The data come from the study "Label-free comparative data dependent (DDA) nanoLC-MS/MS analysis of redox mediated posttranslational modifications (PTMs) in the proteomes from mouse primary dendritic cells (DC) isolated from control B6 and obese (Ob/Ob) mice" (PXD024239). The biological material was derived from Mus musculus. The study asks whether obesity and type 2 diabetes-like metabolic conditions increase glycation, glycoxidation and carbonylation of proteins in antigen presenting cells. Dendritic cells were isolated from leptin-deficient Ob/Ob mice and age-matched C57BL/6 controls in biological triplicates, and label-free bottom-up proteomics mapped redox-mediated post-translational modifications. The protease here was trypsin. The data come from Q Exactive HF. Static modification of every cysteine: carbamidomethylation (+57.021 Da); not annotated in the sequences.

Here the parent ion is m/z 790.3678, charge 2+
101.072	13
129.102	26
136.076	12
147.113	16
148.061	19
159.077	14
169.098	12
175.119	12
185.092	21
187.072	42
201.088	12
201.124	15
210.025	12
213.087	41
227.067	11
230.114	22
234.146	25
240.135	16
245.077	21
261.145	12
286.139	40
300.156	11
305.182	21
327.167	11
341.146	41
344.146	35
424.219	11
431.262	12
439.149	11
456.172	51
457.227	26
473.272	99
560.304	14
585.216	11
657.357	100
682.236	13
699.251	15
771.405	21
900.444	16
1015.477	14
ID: [Gln->pyro-Glu]-QIPDQDENPSPAASK
Match confidence: 99%
Formula: C66H102N18O27 | Calculated mass: 1578.7162 Da | Precursor error: +3.1 ppm | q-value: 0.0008 | Species: Mus musculus | Measured neutral mass: 1578.721 Da | Order not fixed by the main ion series: Q1-Q5, P11-A12
Interpreted peaks:
- 147.113: y1
- 234.146: y2
- 305.182: y3
- 473.272: y5
- 560.304: y6
- 657.357: y7
- 771.405: y8
- 900.444: y9
- 1015.477: y10
- 129.102: y1-H2O
- 230.114: internal-AAS
- 240.135: internal-PAA
- 327.167: internal-SPAA
- 341.146: internal-PDQ
- 424.219: internal-PSPAA
- 456.172: internal-PDQD
- 585.216: internal-PDQDE
- 101.072: Imm-Q